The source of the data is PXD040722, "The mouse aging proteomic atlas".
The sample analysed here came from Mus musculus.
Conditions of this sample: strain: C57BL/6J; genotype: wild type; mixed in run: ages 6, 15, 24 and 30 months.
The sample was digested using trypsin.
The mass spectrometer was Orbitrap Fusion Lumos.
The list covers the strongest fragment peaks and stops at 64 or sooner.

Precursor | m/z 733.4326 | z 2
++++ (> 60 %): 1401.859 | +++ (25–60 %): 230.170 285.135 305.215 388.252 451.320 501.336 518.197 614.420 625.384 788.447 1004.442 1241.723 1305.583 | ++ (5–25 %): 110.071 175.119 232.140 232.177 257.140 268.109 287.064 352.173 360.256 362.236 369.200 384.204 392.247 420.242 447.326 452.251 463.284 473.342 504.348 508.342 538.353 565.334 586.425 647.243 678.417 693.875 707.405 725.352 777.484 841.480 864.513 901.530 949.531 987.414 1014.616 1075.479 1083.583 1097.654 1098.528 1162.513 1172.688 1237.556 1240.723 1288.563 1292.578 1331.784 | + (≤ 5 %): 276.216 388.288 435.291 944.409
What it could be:
* [TMTpro]-M[Oxidation]LIYSSK[TMTpro] - 0.50
* [TMTpro]-M[Oxidation]LLYSSK[TMTpro] - 0.50
The sequence fits with Ile and with Leu.
Annotation, taking the likeliest candidate: 305.215 = whole tag, 451.320 = y1+, 452.251 = b1+, 501.336 = b2-CH4SO+, 538.353 = y2+, 565.334 = b2+, 614.420 = b3-CH4SO+, 625.384 = y3+, 678.417 = b3+, 777.484 = b4-CH4SO+, 788.447 = y4+, 841.480 = b4+, 864.513 = b5-CH4SO+, 901.530 = y5+, 1014.616 = y6+